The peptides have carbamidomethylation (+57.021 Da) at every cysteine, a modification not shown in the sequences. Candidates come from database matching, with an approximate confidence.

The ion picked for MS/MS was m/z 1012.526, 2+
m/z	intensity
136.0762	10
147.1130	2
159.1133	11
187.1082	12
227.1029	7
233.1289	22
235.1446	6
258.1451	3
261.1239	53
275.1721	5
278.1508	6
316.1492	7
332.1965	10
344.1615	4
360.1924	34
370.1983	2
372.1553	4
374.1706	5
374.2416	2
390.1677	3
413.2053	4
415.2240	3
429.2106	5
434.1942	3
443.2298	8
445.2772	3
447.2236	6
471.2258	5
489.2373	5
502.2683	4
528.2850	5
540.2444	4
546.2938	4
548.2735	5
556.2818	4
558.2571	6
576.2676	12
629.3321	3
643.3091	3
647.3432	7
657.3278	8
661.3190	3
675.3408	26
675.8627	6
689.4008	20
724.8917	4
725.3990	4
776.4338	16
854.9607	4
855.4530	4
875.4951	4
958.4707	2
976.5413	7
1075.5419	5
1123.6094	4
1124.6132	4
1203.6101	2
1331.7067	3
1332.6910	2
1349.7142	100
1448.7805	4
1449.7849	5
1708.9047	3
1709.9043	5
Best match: SVEPYVPEFTVSPFAVQK
Match probability: 0.99
Formula: C96H142N20O28
Calculated mass: 2023.0302 Da
Cleavages seen: 14 of 17
Stretches of unproven order: S1-V2, P7-E8, P13-F14
Ion assignments: 136.0762 is Imm-Y, 147.1130 is y1, 159.1133 is a2, 187.1082 is b2, 227.1029 is internal EP, 233.1289 is internal PY-CO, 258.1451 is y2-NH3, 261.1239 is internal PY, 275.1721 is y2, 316.1492 is b3, 360.1924 is internal PYV, 372.1553 is internal EPY-H2O, 374.1706 is internal PEF, 374.2416 is y3, 390.1677 is internal EPY, 413.2053 is b4, 445.2772 is y4, 489.2373 is internal VEPY, 548.2735 is a5, 558.2571 is b5-H2O, 576.2676 is b5, 647.3432 is a6, 657.3278 is b6-H2O, 661.3190 is internal PEFTVS, 675.3408 is b6, 689.4008 is y6, 724.8917 is y13 2+, 725.3990 is y13 2+ isotope, 776.4338 is y7, 854.9607 is y15 2+, 875.4951 is y8, 976.5413 is y9, 1123.6094 is y10, 1124.6132 is y10 isotope, 1331.7067 is y12-H2O, 1332.6910 is y12-NH3, 1349.7142 is y12, 1448.7805 is y13, 1449.7849 is y13 isotope, 1708.9047 is y15, 1709.9043 is y15 isotope

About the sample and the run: The biological material was derived from Homo sapiens. Fragmented by HCD.